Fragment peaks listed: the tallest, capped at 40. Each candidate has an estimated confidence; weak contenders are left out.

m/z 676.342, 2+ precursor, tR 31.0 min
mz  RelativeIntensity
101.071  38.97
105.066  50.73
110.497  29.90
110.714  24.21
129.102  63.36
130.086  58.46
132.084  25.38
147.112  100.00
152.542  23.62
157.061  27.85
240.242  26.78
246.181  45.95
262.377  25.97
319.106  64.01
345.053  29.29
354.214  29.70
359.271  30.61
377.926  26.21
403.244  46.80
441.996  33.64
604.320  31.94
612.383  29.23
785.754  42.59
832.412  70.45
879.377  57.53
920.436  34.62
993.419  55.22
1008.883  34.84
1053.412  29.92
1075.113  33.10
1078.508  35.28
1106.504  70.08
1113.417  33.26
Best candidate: RFVSGGC[Carbamidomethyl]DNLVK [confident]
Elemental formula: C57H94N18O18S
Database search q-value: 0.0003
Protein: Protein SEC13 homolog (SEC13, A0A671U550)
Residues: 181-192
Taxon: Sparus aurata
Order taken from the database: R1-V3, S4-G6, C7-D8
Ion assignments:
129.102: y1-H2O+
130.086: y1-NH3+
147.112: y1+
246.181: y2+
403.244: b3+
604.320: b6+
879.377: b8+
993.419: b9+
1078.508: a10+
1106.504: b10+

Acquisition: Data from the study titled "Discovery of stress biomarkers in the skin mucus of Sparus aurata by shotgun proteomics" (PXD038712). In terms of species, the sample is from Sparus aurata. Sample conditions: material: skin mucus; treatment: hypoxia. Proteins were proteolysed with trypsin. These spectra were measured on Q Exactive.